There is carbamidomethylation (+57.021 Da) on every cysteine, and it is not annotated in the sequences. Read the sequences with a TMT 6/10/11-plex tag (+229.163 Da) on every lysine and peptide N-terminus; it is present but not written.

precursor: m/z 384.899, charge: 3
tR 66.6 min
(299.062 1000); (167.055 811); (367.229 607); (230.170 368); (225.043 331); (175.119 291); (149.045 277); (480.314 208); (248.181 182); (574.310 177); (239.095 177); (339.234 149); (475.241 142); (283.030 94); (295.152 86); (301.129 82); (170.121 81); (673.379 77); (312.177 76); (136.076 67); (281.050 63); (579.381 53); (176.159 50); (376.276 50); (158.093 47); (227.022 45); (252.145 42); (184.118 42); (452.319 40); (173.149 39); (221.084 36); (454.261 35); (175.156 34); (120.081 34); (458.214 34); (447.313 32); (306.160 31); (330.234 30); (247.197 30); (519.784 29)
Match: HIVVYHR
Certainty: 0.99
Modified residues: only the fixed ones
Elemental formula: C51[13C]4H86N15[15N]O11
Cleavages seen: 6 of 6
Taxon: Homo sapiens
Precursor neutral mass: 1151.675 Da
Residues the ladder does not order: none
Peaks accounted for:
| m/z | ion |
|---|---|
| 367.229 | b1 |
| 230.170 | tag ion |
| 175.119 | y1 |
| 480.314 | b2 |
| 574.310 | y4 |
| 339.234 | a1 |
| 475.241 | y3 |
| 295.152 | y2-NH3 |
| 673.379 | y5 |
| 312.177 | y2 |
| 136.076 | imm(Y) |
| 579.381 | b3 |
| 158.093 | y1-NH3 |
| 184.118 | b1++ |
| 452.319 | a2 |
| 458.214 | y3-NH3 |

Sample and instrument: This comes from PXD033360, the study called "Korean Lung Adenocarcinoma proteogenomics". The sample under study is from Homo sapiens. The sample: material: lung tissue; clinical group: never-smoker lung adenocarcinoma without EGFR or ALK alteration; extract: tryptic peptides, high-pH reversed-phase fraction, global proteome; fraction: 6. Proteolysis: trypsin. Acquired on Q Exactive with HCD.